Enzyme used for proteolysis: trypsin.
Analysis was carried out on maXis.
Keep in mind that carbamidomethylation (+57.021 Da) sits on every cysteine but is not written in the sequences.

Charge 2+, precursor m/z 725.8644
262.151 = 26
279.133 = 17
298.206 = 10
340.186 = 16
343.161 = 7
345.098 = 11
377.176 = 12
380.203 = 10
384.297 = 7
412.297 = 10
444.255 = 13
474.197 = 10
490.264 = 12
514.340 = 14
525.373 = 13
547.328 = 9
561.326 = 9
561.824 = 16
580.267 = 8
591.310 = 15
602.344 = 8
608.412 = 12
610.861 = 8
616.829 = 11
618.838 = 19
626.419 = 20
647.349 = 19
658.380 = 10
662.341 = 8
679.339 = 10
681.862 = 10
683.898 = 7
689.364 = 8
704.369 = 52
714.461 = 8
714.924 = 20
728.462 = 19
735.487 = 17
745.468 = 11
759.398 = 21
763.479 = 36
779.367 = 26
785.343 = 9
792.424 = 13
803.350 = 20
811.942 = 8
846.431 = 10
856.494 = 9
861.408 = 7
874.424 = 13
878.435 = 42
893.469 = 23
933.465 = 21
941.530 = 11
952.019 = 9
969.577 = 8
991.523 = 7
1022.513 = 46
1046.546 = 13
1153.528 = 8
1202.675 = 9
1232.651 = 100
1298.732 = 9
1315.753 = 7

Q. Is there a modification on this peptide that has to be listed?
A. Yes. What should be reported: oxidation on M2.

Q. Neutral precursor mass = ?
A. 1449.714 Da [(m/z − 1.00728) × 2].

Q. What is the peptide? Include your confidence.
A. AM[Oxidation]PIETLVEEFR
ID confidence: very high, 99%

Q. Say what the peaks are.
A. 340.186 is int(PIE), 580.267 is y4, 616.829 is y10 2+, 679.339 is y5, 792.424 is y6, 893.469 is y7, 1022.513 is y8, 1232.651 is y10

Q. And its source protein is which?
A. Kinesin-like protein KIN-5C (KIN5C, P82266), residues 971 to 982; number of other genes with the same peptide: 2.

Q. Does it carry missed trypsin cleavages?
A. Zero missed sites.

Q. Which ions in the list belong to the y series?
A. y4, y5, y6, y7, y8 and y10.

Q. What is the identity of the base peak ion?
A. m/z: 1232.651 | Ion: y10 | Description: the last 10 residues (PIETLVEEFR), charge 1+